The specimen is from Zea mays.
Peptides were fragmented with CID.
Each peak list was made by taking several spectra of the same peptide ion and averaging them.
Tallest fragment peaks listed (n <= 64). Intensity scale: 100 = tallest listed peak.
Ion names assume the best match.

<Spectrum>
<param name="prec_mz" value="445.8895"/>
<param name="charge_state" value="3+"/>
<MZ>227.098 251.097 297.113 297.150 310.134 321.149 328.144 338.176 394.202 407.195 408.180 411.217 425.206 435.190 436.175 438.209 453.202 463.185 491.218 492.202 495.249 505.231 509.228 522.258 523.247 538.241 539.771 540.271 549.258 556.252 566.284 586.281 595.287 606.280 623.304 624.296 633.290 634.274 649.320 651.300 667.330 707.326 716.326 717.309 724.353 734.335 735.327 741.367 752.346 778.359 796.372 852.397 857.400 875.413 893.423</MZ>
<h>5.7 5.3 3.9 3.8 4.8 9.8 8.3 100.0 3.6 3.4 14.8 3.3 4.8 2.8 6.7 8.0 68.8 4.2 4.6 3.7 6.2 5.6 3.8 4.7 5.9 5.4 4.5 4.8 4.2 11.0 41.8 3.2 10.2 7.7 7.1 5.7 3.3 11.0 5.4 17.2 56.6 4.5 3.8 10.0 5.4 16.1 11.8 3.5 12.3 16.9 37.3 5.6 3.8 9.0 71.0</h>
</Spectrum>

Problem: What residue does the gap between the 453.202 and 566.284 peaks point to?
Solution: Between the peaks lies a gap of 113.082, matching leucine or isoleucine (L/I), for which the residue mass is 113.084.

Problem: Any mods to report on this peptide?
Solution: Modifications to report: none.

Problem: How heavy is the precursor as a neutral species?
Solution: It is 1334.647 Da, since (m/z − 1.00728) × 3 gives that value.

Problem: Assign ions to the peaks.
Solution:
y_2 +YR 338.176
y_3 +D 453.202
y_4 +L 566.284
y_5 +T 667.330
y_6 +E 796.372
y_7 +P 893.423
y_9^2 +GK 539.771
b_5 540.271
y_2-NH3 321.149
y_3-H2O 435.190
y_3-NH3 436.175
y_4-NH3 549.258
y_5-H2O 649.320
y_6-H2O 778.359
y_7-H2O 875.413
y_7-H2O^2 438.209
y_10-NH3^2 595.287
b_3-H2O 297.113
b_4-H2O 425.206
b_5-H2O 522.258
b_5-NH3 523.247
b_6-H2O 651.300
b_7-H2O 752.346
b_9-NH3^2 491.218
PE internal 227.098
PET-H2O internal 310.134
PET internal 328.144
PETLD internal 556.252

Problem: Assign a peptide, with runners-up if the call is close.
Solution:
1. EQGKPETLDYR	near certain